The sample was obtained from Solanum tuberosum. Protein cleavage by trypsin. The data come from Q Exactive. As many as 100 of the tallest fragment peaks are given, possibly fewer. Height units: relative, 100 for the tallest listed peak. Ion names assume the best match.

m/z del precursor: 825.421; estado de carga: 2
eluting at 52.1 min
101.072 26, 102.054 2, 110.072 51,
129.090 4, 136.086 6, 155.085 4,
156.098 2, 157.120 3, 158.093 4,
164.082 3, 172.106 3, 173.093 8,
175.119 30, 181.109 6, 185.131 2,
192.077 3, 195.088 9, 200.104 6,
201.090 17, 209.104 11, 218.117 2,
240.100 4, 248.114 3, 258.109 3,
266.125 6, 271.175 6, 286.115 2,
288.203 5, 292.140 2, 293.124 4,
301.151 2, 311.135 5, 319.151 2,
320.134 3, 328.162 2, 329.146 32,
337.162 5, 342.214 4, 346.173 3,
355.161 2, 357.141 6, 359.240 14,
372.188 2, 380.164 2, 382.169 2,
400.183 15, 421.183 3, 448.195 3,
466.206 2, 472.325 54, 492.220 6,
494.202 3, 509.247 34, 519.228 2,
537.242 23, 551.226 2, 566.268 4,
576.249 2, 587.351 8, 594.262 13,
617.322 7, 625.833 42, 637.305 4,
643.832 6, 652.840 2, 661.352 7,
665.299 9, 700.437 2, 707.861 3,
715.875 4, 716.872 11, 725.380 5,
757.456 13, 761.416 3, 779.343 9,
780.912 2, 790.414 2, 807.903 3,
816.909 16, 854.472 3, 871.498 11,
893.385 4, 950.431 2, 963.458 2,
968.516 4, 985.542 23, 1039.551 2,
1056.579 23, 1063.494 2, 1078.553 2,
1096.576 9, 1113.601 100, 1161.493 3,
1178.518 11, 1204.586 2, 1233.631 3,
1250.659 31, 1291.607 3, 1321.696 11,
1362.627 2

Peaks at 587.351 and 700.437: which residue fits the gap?
With a residue mass of 113.084, leucine or isoleucine (L/I) matches the gap of 113.086.

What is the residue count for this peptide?
The peptide is 16 residues long.

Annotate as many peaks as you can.
| m/z | ion |
|---|---|
| 175.119 | y1 |
| 288.203 | y2 |
| 359.240 | y3 |
| 472.325 | y4 |
| 587.351 | y5 |
| 700.437 | y6 |
| 757.456 | y7 |
| 871.498 | y8 |
| 985.542 | y9 |
| 1056.579 | y10 |
| 1113.601 | y11 |
| 1250.659 | y12 |
| 625.833 | y12 2+ |
| 1321.696 | y13 |
| 661.352 | y13 2+ |
| 725.380 | y14 2+ |
| 329.146 | b3 |
| 400.183 | b4 |
| 537.242 | b5 |
| 594.262 | b6 |
| 665.299 | b7 |
| 779.343 | b8 |
| 893.385 | b9 |
| 1063.494 | b11 |
| 1178.518 | b12 |
| 1291.607 | b13 |
| 1362.627 | b14 |
| 158.093 | y1-NH3 |
| 271.175 | y2-NH3 |
| 342.214 | y3-NH3 |
| 854.472 | y8-NH3 |
| 968.516 | y9-NH3 |
| 1039.551 | y10-NH3 |
| 1096.576 | y11-NH3 |
| 1233.631 | y12-NH3 |
| 617.322 | y12-NH3 2+ |
| 652.840 | y13-NH3 2+ |
| 716.872 | y14-NH3 2+ |
| 311.135 | b3-H2O |
| 382.169 | b4-H2O |
| 519.228 | b5-H2O |
| 576.249 | b6-H2O |
| 1161.493 | b12-NH3 |
| 637.305 | b13-H2O 2+ |
| 173.093 | a2 |
| 301.151 | a3 |
| 372.188 | a4 |
| 509.247 | a5 |
| 566.268 | a6 |
| 816.909 | prec-NH3 2+ |
| 172.106 | internal QA-CO |
| 181.109 | internal AH-CO |
| 195.088 | internal HG |
| 200.104 | internal QA |
| 209.104 | internal AH |
| 240.100 | internal EQ-H2O |
| 258.109 | internal EQ |
| 266.125 | internal AHG |
| 286.115 | internal NNG |
| 337.162 | internal QAH |
| 380.164 | internal HGAN |
| 466.206 | internal EQAH |
| 101.072 | immonium Q |
| 102.054 | immonium E |
| 110.072 | immonium H |

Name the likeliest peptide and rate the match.
AEQAHGANNGLDIALR (0.99)

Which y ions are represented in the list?
y1, y2, y3, y4, y5, y6, y7, y8, y9, y10, y11, y12, y13 and y14.